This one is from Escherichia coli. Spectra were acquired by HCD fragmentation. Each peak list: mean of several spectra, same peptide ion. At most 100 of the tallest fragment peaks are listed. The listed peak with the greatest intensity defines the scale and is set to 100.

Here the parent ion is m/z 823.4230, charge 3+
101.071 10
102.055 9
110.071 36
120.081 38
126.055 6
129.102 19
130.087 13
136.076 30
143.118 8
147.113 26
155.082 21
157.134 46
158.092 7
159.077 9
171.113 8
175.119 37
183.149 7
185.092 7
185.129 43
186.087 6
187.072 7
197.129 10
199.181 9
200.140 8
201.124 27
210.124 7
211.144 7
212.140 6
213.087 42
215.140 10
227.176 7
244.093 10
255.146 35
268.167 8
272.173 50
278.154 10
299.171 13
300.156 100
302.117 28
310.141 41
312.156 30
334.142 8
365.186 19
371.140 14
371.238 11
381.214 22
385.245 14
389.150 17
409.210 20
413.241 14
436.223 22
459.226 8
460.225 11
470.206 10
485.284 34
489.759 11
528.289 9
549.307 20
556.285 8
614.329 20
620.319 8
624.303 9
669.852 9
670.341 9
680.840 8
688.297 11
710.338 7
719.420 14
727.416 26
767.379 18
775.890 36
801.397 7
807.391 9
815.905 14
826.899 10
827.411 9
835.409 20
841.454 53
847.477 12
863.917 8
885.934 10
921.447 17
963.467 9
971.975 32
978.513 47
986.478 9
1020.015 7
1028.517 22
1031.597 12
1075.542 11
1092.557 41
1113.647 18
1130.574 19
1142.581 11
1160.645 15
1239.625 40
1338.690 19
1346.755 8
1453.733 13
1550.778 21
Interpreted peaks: 102.055 [imm E], 110.071 [imm H], 120.081 [imm F], 157.134 [a2], 158.092 [y1-NH3], 175.119 [y1], 185.129 [b2], 197.129 [internal VP], 199.181 [internal IL-CO], 215.140 [internal LT], 227.176 [internal IL], 244.093 [internal EN], 255.146 [y2-NH3], 272.173 [y2], 300.156 [b3], 334.142 [internal PD(na)V], 371.238 [y3], 385.245 [a4], 413.241 [b4], 485.284 [y4], 489.759 [y8^2], 614.329 [y5], 620.319 [y10^2], 669.852 [y11^2], 727.416 [y6], 826.899 [y14-NH3^2], 827.411 [y14-NH3^2 isotope], 835.409 [y14^2], 841.454 [y7], 885.934 [y15^2], 921.447 [y16^2], 963.467 [y17-NH3^2], 971.975 [y17^2], 978.513 [y8], 1028.517 [y18^2], 1092.557 [y9], 1130.574 [b11], 1142.581 [y20^2], 1239.625 [y10], 1338.690 [y11]
Candidates:
1) ALDILTATPPDVFNHNLENVPR + a sodium ion in place of a proton (+21.982 Da) (site open) | 0.99
Protein: Lipoyl synthase (lipA, P60716)
Protein positions: 179-200